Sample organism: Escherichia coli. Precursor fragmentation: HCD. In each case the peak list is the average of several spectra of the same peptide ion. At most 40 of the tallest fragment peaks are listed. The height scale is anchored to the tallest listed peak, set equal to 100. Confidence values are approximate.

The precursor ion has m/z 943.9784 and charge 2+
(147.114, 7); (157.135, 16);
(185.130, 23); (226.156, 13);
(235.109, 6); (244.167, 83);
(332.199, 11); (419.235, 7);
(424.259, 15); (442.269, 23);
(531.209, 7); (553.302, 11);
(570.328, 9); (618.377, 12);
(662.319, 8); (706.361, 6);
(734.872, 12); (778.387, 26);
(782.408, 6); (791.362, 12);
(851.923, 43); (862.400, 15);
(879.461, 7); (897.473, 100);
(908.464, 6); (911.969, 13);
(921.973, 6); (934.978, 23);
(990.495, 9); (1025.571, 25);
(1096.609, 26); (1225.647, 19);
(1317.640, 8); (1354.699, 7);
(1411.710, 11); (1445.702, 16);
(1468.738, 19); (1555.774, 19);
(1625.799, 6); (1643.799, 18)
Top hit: ALFSGGEEAKPTEQPTPK (near certain, 99%)
Formula: C83H131N21O29
Explained intensity: 95%
Marked peaks:
y1+	147.11
y2+	244.17
y4+	442.27
y5+	570.33
y8+	897.47
y9+	1025.57
y10+	1096.61
y11+	1225.65
y12+	1354.70
y13+	1411.71
y13++	706.36
y14+	1468.74
y14++	734.87
y15+	1555.77
y15++	778.39
y16++	851.92
y17++	908.46
b2+	185.13
b3+	332.20
b4+	419.24
b7+	662.32
b8+	791.36
b9+	862.40
b10+	990.50
b13+	1317.64
b14+	1445.70
b16+	1643.80
y2-H2O+	226.16
y4-H2O+	424.26
y5-NH3+	553.30
y7-H2O+	782.41
y8-H2O+	879.46
b16-H2O+	1625.80
a2+	157.14
precursor-H2O++	934.98
internal-FS	235.11